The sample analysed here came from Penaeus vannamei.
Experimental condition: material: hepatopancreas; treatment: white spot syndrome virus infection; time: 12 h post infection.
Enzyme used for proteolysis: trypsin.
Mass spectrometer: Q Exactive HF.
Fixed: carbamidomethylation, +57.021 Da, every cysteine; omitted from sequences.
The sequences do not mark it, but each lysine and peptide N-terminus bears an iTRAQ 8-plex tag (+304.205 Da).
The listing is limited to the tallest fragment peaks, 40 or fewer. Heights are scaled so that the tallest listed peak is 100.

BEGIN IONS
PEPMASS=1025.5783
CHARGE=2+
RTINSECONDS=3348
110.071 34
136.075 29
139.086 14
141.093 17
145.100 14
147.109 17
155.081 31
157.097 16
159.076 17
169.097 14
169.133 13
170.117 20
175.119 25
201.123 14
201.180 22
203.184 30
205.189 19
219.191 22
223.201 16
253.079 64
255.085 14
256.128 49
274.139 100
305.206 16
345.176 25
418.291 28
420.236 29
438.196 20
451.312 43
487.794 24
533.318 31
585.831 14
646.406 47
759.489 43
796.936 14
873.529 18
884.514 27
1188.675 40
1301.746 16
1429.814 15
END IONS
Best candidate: DLLINTVDLQYIAPGT
Assignment confidence: 0.99
Elemental formula: C86[13C]7H152N21[15N]O29
Precursor error: +5.8 ppm
Matched intensity: 49%
Bond coverage: 10 of 15
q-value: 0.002
Precursor neutral mass: 2049.142 Da
Peptide ends: one end was not made by the enzyme
Explained peaks: Imm-Y = 136.075, int(PG) = 155.081, y_2-H2O = 159.076, int(AP) = 169.097, int(TV) = 201.123, y_3-H2O = 256.128, y_3 = 274.139, y_4 = 345.176, b_1 = 420.236, b_2 = 533.318, b_3 = 646.406, b_4 = 759.489, b_5 = 873.529, b_8 = 1188.675, b_9 = 1301.746, b_10 = 1429.814